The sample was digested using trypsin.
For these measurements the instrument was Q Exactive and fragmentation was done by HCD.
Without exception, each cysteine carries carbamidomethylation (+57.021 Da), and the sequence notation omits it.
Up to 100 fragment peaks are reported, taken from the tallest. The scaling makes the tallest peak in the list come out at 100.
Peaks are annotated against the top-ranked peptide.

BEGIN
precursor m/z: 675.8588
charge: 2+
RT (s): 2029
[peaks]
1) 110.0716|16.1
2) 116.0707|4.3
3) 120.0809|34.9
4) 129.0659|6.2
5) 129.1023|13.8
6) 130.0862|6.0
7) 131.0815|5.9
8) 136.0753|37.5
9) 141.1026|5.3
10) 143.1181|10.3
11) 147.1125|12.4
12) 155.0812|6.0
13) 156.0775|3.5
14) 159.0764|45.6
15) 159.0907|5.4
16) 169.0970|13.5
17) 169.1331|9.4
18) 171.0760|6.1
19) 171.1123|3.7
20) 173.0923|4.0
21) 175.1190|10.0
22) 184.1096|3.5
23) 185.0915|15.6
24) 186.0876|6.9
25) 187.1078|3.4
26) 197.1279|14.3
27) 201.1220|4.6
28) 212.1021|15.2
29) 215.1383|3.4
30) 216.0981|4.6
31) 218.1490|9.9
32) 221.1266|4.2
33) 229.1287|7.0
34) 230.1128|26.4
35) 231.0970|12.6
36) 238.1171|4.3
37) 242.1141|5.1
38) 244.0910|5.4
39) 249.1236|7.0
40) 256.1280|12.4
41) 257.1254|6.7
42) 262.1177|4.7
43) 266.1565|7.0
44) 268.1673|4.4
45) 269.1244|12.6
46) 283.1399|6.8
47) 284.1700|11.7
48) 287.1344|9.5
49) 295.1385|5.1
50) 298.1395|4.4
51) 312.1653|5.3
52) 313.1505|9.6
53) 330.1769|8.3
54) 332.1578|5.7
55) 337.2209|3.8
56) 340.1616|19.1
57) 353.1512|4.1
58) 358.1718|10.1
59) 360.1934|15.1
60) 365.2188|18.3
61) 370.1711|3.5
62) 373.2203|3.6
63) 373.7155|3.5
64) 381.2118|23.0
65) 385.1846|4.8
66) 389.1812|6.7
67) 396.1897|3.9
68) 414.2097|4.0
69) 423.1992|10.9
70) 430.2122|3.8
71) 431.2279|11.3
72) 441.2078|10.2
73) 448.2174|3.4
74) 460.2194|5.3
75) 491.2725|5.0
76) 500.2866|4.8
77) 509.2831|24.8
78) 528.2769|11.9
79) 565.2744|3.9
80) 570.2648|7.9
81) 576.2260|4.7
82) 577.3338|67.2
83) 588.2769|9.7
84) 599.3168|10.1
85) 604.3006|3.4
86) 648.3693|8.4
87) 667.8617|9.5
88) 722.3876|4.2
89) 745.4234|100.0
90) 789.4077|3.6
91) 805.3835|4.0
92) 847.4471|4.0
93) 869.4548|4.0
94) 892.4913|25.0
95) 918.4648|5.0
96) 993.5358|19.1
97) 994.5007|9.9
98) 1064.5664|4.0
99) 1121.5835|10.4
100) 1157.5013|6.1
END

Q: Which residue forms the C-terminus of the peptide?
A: Lysine (K).

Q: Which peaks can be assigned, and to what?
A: 120.0809 = immonium F, 129.0659 = int GA, 129.1023 = y1-H2O, 130.0862 = y1-NH3, 131.0815 = a2, 136.0753 = immonium Y, 141.1026 = int PA-CO, 147.1125 = y1, 155.0812 = int AT-H2O, 159.0764 = b2, 169.0970 = int PA, 169.1331 = int PV-CO, 173.0923 = int AT, 186.0876 = int GAG, 197.1279 = int PV, 201.1220 = y2-NH3, 212.1021 = b3-H2O, 218.1490 = y2, 221.1266 = int TF-CO, 230.1128 = b3, 249.1236 = int TF, 257.1254 = int GAGA, 268.1673 = int APV, 269.1244 = b4-H2O, 287.1344 = b4, 330.1769 = a5, 340.1616 = b5-H2O, 358.1718 = b5, 360.1934 = int PVY, 365.2188 = int PAPV, 381.2118 = y3, 431.2279 = int APVY, 441.2078 = b6-H2O, 528.2769 = int PAPVY, 577.3338 = y5, 588.2769 = b7-H2O, 599.3168 = int PAPVYA, 648.3693 = y6, 745.4234 = y7, 892.4913 = y8, 993.5358 = y9, 1064.5664 = y10

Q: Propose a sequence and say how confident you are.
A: TGAGATFPAPVYAK
Confidence in the match: 99%

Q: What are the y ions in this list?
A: y1, y2, y3, y5, y6, y7, y8, y9 and y10.

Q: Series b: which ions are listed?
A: b2, b3, b4 and b5.